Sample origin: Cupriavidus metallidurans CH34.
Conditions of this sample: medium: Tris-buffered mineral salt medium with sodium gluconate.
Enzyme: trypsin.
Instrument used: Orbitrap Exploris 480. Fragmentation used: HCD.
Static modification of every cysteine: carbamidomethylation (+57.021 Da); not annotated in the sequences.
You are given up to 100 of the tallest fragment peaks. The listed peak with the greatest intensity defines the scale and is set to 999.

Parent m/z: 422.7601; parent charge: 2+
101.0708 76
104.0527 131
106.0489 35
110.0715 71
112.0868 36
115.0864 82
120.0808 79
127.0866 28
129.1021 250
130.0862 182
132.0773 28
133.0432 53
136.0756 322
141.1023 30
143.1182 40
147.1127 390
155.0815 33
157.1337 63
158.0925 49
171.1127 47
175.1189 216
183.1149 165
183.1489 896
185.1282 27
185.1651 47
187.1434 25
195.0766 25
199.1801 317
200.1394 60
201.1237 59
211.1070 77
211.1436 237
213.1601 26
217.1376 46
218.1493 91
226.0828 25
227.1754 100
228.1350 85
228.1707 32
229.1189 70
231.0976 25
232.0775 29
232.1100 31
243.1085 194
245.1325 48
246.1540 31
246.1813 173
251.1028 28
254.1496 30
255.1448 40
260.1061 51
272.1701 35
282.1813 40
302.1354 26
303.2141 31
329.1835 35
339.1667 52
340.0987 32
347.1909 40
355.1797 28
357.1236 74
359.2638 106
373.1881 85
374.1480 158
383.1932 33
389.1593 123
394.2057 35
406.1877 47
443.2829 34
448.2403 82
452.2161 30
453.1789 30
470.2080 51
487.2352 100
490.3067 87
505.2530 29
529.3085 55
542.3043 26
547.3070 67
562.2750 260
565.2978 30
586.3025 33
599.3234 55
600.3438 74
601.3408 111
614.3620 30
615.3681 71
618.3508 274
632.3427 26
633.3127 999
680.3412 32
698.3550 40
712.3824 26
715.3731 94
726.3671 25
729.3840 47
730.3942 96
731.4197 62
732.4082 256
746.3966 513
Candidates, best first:
  LLAVTEAK	confident, 99%
Mods: none; Molecular formula: C38H69N9O12; Calculated mass: 843.5066 Da; Intensity explained: 20%; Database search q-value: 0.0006; Protein match: Extra-cytoplasmic solute receptor protein (bug, Q1LG11); Location: 227-234; Species: Cupriavidus metallidurans; Order not fixed by the main ion series: none
What each peak is:
147.1127	y1 +K
218.1493	y2 +A
347.1909	y3 +E
448.2403	y4 +T
547.3070	y5 +V
618.3508	y6 +A
731.4197	y7 +L
227.1754	b2 +LL
129.1021	y1-H2O
130.0862	y1-NH3
200.1394	y2-H2O
201.1237	y2-NH3
329.1835	y3-H2O
199.1801	a2
Probably co-isolated: LNQMLVK [z=2] - b2 228.1350, y2 246.1813, y3 359.2638, b4 487.2352, y4 490.3067, y6 732.4082